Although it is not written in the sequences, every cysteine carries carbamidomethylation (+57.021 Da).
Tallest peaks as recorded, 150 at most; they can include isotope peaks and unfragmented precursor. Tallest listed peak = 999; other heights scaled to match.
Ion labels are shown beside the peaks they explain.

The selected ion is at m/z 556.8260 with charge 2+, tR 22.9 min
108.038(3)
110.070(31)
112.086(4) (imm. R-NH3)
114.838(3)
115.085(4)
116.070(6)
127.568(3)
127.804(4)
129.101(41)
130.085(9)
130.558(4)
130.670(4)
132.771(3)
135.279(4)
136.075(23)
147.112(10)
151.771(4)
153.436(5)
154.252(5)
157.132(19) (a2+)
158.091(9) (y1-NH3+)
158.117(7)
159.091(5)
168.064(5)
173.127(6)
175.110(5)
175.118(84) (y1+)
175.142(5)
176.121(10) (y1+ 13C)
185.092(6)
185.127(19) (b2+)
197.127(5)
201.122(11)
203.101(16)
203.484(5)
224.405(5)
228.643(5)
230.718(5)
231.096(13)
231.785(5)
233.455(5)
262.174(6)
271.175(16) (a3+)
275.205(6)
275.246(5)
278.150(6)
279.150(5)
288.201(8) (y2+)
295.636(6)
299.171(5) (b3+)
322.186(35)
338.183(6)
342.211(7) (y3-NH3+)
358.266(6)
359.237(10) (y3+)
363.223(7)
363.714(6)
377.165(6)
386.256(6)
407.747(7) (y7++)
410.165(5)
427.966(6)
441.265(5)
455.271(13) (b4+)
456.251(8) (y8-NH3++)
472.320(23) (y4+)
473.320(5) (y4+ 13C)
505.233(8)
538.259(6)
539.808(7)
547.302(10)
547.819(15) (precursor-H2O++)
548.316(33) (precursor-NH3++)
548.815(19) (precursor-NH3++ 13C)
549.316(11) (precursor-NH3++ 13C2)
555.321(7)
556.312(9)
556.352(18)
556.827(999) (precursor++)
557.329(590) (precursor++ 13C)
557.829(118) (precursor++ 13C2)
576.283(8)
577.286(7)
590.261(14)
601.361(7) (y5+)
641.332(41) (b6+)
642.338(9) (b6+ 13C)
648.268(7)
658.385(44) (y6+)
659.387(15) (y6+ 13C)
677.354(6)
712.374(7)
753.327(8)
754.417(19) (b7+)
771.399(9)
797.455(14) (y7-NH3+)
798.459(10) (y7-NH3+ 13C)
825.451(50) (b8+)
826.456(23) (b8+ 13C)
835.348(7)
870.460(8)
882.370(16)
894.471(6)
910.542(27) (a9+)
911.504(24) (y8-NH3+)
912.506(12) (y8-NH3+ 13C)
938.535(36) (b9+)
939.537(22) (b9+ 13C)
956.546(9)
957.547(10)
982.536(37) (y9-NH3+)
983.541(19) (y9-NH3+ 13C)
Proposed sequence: IANRGEIALR, 99%
Calculated monoisotopic mass: 1111.6462 Da
Precursor mass error: -7.9 ppm
Matched intensity: 81%
Species: Flavobacterium johnsoniae
Neutral mass: 1111.637 Da
Specificity: one end was not made by the enzyme
Order not shown by the fragments: I1-A2

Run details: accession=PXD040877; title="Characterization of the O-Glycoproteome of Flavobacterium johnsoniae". This one is from Flavobacterium johnsoniae UW101. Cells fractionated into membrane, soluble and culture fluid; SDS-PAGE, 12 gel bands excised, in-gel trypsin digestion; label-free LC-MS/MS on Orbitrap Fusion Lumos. Sample details: strain: UW101; material: soluble fraction; extract: SDS-PAGE gel bands, trypsin digest. Proteins were digested with trypsin. The instrument used was Orbitrap Fusion Lumos.